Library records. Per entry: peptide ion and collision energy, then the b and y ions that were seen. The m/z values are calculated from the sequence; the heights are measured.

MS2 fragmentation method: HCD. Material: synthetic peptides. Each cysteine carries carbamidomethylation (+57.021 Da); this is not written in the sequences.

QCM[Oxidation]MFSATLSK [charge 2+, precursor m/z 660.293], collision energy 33
{147.113, 100} (y1)
{234.145, 40} (y2)
{347.229, 7} (y3)
{519.314, 7} (y5)
{606.346, 9} (y6)
{753.414, 14} (y7)

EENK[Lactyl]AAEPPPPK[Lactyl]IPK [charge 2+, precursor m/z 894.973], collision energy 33
{147.113, 7} (y1)
{244.166, 11} (y2)
{259.092, 3} (b2)
{373.135, 6} (b3)
{573.251, 8} (b4)
{654.419, 4} (y5)
{751.471, 24} (y6)
{844.368, 4} (b7)
{848.524, 17} (y7)
{945.577, 100} (y8)
{1074.619, 5} (y9)
{1145.656, 9} (y10)
{1216.694, 9} (y11)

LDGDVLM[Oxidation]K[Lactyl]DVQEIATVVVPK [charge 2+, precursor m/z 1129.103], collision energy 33
{147.113, 21} (y1)
{229.118, 11} (b2)
{244.166, 100} (y2)
{286.140, 7} (b3)
{343.234, 25} (y3)
{401.167, 29} (b4)
{442.302, 11} (y4)
{500.235, 19} (b5)
{541.371, 7} (y5)
{642.419, 7} (y6)
{713.456, 15} (y7)
{716.337, 14} (b12 2+)
{760.355, 7} (b7)
{822.948, 5} (y14 2+)
{826.540, 8} (y8)
{955.582, 7} (y9)
{960.471, 6} (b8)
{1075.498, 10} (b9)
{1083.641, 15} (y10)
{1182.709, 9} (y11)
{1297.736, 11} (y12)
{1302.625, 5} (b11)
{1431.667, 12} (b12)
{1497.852, 10} (y13)
{1544.751, 6} (b13)
{1644.888, 5} (y14)

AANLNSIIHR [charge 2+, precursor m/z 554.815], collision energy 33
{143.081, 23} (b2)
{175.119, 100} (y1)
{257.124, 25} (b3)
{312.178, 26} (y2)
{370.208, 18} (b4)
{370.214, 18} (y6 2+)
{425.262, 18} (y3)
{538.346, 25} (y4)
{625.378, 38} (y5)
{739.421, 57} (y6)
{852.505, 36} (y7)

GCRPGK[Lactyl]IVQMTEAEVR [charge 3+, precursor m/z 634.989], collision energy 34
{175.119, 100} (y1)
{187.584, 21} (b3 2+)
{274.187, 33} (y2)
{474.267, 35} (y4)
{603.310, 44} (y5)
{704.357, 79} (y6)
{835.398, 69} (y7)
{843.454, 13} (y14 2+)
{963.456, 93} (y8)
{1062.525, 30} (y9)
{1175.609, 8} (y10)

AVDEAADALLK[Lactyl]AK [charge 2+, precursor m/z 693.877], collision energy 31
{147.113, 100} (y1)
{171.113, 48} (b2)
{218.150, 27} (y2)
{286.140, 25} (b3)
{418.266, 22} (y3)
{451.271, 1} (y8 2+)
{486.219, 13} (b5)
{531.350, 18} (y4)
{551.311, 4} (y10 2+)
{557.257, 7} (b6)
{644.434, 10} (y5)
{658.359, 1} (y12 2+)
{715.471, 14} (y6)
{743.321, 1} (b8)
{830.498, 25} (y7)
{901.535, 47} (y8)
{969.489, 2} (b10)
{972.572, 22} (y9)
{1101.615, 6} (y10)
{1169.605, 8} (b11)
{1216.642, 25} (y11)
{1240.642, 1} (b12)
{1315.710, 1} (y12)

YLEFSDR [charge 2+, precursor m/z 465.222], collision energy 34
{175.119, 38} (y1)
{262.627, 1} (y4 2+)
{277.155, 14} (b2)
{290.146, 4} (y2)
{377.178, 13} (y3)
{524.246, 50} (y4)
{653.289, 100} (y5)
{766.373, 32} (y6)

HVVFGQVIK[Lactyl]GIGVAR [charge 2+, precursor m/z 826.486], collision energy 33
{175.119, 16} (y1)
{237.135, 91} (b2)
{246.156, 3} (y2)
{336.203, 28} (b3)
{402.246, 9} (y4)
{483.271, 7} (b4)
{540.293, 3} (b5)
{572.352, 11} (y6)
{668.352, 6} (b6)
{767.420, 6} (b7)
{772.468, 11} (y7)
{880.504, 3} (b8)
{885.552, 16} (y8)
{984.620, 13} (y9)
{1080.620, 2} (b9)
{1112.679, 10} (y10)
{1137.641, 2} (b10)
{1169.700, 37} (y11)
{1316.769, 52} (y12)
{1415.837, 100} (y13)
{1514.905, 14} (y14)

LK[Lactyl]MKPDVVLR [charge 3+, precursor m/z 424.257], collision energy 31
{144.605, 1} (y2 2+)
{175.119, 100} (y1)
{194.139, 3} (y3 2+)
{243.674, 1} (y4 2+)
{287.175, 3} (b4 2+)
{288.203, 17} (y2)
{301.187, 2} (y5 2+)
{314.207, 36} (b2)
{349.713, 22} (y6 2+)
{387.271, 25} (y3)
{393.215, 3} (b6 2+)
{413.761, 14} (y7 2+)
{442.749, 2} (b7 2+)
{445.248, 6} (b3)
{479.281, 9} (y8 2+)
{486.340, 22} (y4)
{492.283, 1} (b8 2+)
{573.343, 13} (b4)
{579.339, 76} (y9 2+)
{601.367, 16} (y5)
{670.396, 2} (b5)
{698.420, 76} (y6)
{826.515, 14} (y7)
{957.555, 2} (y8)

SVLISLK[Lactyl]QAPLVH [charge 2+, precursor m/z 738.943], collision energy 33
{156.077, 47} (y1)
{187.108, 85} (b2)
{255.145, 24} (y2)
{300.192, 95} (b3)
{368.229, 5} (y3)
{413.276, 8} (b4)
{432.751, 7} (y7 2+)
{465.282, 100} (y4)
{489.293, 3} (y8 2+)
{500.308, 7} (b5)
{532.809, 1} (y9 2+)
{536.319, 35} (y5)
{589.351, 1} (y10 2+)
{613.392, 1} (b6)
{664.378, 16} (y6)
{813.508, 1} (b7)
{864.494, 40} (y7)
{977.578, 18} (y8)
{1012.604, 2} (b9)
{1064.610, 76} (y9)
{1177.694, 18} (y10)
{1290.778, 6} (y11)

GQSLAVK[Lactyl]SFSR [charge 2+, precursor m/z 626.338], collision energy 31
{175.119, 80} (y1)
{186.087, 80} (b2)
{262.151, 15} (y2)
{273.119, 33} (b3)
{398.222, 19} (y6 2+)
{409.219, 10} (y3)
{433.740, 10} (y7 2+)
{457.241, 24} (b5)
{496.251, 39} (y4)
{539.282, 5} (b10 2+)
{696.367, 68} (y5)
{756.425, 12} (b7)
{795.436, 74} (y6)
{843.457, 7} (b8)
{866.473, 100} (y7)
{979.557, 32} (y8)
{1066.589, 95} (y9)
{1077.557, 7} (b10)

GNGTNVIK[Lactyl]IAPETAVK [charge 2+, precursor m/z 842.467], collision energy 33
{147.113, 10} (y1)
{172.072, 7} (b2)
{229.093, 4} (b3)
{246.181, 9} (y2)
{317.218, 9} (y3)
{330.141, 4} (b4)
{418.266, 20} (y4)
{444.184, 2} (b5)
{485.272, 2} (b9 2+)
{543.252, 14} (b6)
{571.345, 3} (y10 2+)
{644.361, 100} (y6)
{656.336, 5} (b7)
{715.398, 80} (y7)
{828.483, 53} (y8)
{856.452, 4} (b8)
{1028.599, 73} (y9)
{1141.683, 62} (y10)
{1240.751, 17} (y11)
{1354.794, 9} (y12)

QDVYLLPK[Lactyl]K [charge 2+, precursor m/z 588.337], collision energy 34
{147.113, 7} (y1)
{244.093, 17} (b2)
{343.161, 12} (b3)
{347.229, 11} (y2)
{444.282, 100} (y3)
{506.225, 2} (b4)
{557.366, 27} (y4)
{619.309, 1} (b5)
{670.450, 10} (y5)
{833.513, 15} (y6)
{932.582, 6} (y7)
{1047.609, 2} (y8)